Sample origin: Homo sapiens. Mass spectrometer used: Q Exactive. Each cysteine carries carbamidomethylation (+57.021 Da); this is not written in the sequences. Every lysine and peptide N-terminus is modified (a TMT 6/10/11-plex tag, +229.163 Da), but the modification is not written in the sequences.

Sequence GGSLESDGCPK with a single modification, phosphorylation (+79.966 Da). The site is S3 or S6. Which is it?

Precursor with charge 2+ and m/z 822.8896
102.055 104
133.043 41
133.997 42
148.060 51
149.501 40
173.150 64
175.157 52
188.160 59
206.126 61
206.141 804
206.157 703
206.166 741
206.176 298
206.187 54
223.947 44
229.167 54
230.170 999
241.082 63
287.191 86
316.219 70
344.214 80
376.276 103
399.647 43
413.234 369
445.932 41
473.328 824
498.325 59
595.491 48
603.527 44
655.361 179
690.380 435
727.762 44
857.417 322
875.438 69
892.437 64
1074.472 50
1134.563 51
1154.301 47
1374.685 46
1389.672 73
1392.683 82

The answer is S3, corresponding to GGS(+79.97)LESDGCPK. The assignment to S3 agrees with y6 at 892.437 and y8 at 1134.563, while the assignment to S6 does not.

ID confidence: near certain
Annotated peaks: y1 376.276 | y2 473.328 | y4 690.380 | y6 892.437 | y8 1134.563 | b1 287.191 | b2 344.214 | b3-H3PO4 413.234 | b5-H3PO4 655.361 | b7-H3PO4 857.417 | b9-H3PO4 1074.472 | a2 316.219 | immonium E 102.055 | immonium C(cam) 133.043 | tag ion 230.170